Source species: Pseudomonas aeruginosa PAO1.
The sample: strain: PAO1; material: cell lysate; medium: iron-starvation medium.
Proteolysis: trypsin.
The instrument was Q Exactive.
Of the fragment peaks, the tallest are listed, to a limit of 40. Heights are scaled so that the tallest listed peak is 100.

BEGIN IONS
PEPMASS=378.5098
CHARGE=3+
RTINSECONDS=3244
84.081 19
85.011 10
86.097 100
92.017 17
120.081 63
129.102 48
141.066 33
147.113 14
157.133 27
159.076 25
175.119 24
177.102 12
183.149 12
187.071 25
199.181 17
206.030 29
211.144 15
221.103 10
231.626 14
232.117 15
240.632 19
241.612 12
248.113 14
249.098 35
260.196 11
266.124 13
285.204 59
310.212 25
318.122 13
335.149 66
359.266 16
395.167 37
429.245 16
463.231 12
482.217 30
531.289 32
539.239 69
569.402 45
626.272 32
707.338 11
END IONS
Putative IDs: {"QHEISGFC(cam)R": "confident"}
Matched intensity: 46% | Cleavages seen: 7 of 8 | Organism: Pseudomonas aeruginosa | Residues whose order the peaks leave open: Q1-H2
Marked peaks:
86.097 L/I immonium
120.081 F immonium
175.119 y1
241.612 y3(2+)
248.113 b2-18
249.098 b2-17
266.124 b2
318.122 y2-17
335.149 y2
395.167 b3
482.217 y3
539.239 y4
626.272 y5